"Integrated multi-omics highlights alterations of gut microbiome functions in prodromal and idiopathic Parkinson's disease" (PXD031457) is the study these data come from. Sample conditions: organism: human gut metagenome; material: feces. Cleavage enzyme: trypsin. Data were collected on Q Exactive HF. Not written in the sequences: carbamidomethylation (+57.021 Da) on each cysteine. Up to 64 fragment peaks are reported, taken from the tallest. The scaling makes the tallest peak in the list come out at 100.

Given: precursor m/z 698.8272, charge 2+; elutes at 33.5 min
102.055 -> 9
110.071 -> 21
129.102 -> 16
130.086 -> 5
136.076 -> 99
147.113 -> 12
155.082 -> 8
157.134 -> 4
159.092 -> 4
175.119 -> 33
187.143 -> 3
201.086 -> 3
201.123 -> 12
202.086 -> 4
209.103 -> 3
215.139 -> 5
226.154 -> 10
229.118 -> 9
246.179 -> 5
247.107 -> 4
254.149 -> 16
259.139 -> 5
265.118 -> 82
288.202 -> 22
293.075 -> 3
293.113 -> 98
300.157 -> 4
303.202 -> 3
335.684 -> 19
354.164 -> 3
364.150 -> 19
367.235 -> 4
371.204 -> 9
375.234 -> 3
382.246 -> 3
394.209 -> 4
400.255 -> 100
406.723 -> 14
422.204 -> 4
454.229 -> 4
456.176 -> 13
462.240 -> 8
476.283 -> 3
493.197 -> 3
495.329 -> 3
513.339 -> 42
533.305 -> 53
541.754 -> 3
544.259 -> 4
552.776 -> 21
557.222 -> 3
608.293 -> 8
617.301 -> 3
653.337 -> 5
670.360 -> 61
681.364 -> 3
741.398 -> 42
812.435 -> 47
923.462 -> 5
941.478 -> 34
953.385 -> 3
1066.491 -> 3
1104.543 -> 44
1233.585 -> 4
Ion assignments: immonium E at 102.055 | immonium H at 110.071 | immonium Y at 136.076 | y1 at 175.119 | int. EA at 201.086 | int. TV at 201.123 | int. AH at 209.103 | y2-NH3 at 259.139 | a2 at 265.118 | b2 at 293.113 | y6^2 at 335.684 | int. YEA at 364.150 | y7^2 at 371.204 | y3 at 375.234 | y8^2 at 406.723 | b3 at 456.176 | y9-H2O^2 at 462.240 | y4 at 476.283 | y5 at 533.305 | y10-NH3^2 at 544.259 | y10^2 at 552.776 | y11-H2O^2 at 608.293 | y11^2 at 617.301 | y6-NH3 at 653.337 | y6 at 670.360 | y7 at 741.398 | y8 at 812.435 | y9-H2O at 923.462 | y9 at 941.478 | y10 at 1104.543 | y11 at 1233.585
Rank 1: YEYEAAHGTVTR
Conf.: 0.99
Could also be: none
Mods: none; Mass error: -1.5 ppm; Matched intensity: 71%; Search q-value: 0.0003; Measured neutral mass: 1395.640 Da